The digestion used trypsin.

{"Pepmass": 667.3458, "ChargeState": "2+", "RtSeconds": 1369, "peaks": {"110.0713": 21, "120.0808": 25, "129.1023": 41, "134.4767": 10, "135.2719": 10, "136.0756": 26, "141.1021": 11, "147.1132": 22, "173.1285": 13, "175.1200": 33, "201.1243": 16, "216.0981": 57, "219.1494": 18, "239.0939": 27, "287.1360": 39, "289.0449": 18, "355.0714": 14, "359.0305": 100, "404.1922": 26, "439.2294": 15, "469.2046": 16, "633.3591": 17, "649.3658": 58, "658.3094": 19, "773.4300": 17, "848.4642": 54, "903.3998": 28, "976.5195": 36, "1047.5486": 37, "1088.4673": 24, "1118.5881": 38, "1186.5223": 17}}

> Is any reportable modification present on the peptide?
Nope.

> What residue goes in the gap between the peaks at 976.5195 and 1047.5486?
Spacing 71.0291 -> alanine (A), residue mass 71.0371.

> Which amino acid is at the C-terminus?
Residue: arginine (R).

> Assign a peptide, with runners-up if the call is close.
SQAAQAQPLTYR - 0.99

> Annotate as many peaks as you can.
175.1200 y1; 439.2294 y3; 649.3658 y5; 848.4642 y7; 976.5195 y8; 1047.5486 y9; 1118.5881 y10; 216.0981 b2; 287.1360 b3; 469.2046 b5-NH3; 136.0756 imm(Y)

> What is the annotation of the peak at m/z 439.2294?
The peak at m/z 439.2294 is the ion y3, which here means the last 3 residues (TYR), charge 1+.